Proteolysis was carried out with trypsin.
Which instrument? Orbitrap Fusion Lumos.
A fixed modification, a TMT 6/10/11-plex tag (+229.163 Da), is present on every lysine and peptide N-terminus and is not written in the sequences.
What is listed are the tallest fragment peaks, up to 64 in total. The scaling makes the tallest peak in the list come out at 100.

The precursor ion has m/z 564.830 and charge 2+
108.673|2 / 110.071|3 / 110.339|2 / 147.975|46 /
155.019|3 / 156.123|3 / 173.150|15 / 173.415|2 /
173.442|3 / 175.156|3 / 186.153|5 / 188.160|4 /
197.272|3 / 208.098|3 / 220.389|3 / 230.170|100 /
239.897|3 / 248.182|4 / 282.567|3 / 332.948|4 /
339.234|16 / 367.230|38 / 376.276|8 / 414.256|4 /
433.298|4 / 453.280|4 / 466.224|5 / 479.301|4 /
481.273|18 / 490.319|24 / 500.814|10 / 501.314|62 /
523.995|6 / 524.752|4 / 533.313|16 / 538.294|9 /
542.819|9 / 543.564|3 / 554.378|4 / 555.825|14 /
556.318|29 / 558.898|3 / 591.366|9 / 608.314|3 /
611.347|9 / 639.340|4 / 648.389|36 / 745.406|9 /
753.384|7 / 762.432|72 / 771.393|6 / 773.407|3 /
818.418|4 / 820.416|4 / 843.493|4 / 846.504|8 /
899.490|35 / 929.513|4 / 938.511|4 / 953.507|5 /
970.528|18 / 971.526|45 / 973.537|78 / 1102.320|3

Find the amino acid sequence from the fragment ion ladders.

The 2+ precursor ion, m/z 564.830, has neutral mass 1127.645 Da.

y ions, from the C-terminus, starting at water plus a proton (19.018):
y1 376.276: +357.258 = K(+229.16)
y2 433.298: +57.022 = G
y3 490.319: +57.021 = G
y4 591.366: +101.047 = T
y5 648.389: +57.023 = G
y6 762.432: +114.043 = N
Beyond the last y ion, up to the whole peptide (MH+): 366.22 = H with the terminal +229.16

b series, reading in from the N-terminus, initial value a proton (1.007):
b1 367.230: +366.223 = H with the terminal +229.16
b2 481.273: +114.043 = N
b3 538.294: +57.021 = G
b4 639.340: +101.046 = T
b? 753.384: +114.044 = a mass that would fit N, or G + G
Final b -> MH+ less water: 357.26 = K(+229.16)

The peptide matched here is HNGTGGK; its mass is calculated as 1127.645 Da.

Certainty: very high
Ions assigned: 230.170: intact tag | 762.432: y(6) | 367.230: b(1) | 648.389: y(5) | 556.318: precursor-NH3^2 | 490.319: y(3) | 481.273: b(2) | 339.234: a(1) | 555.825: precursor-H2O^2 | 538.294: b(3) | 591.366: y(4) | 611.347: a(4) | 745.406: y(6)-NH3 | 376.276: y(1) | 753.384: b(6) | 433.298: y(2) | 453.280: a(2) | 639.340: b(4) | 110.071: imm(H)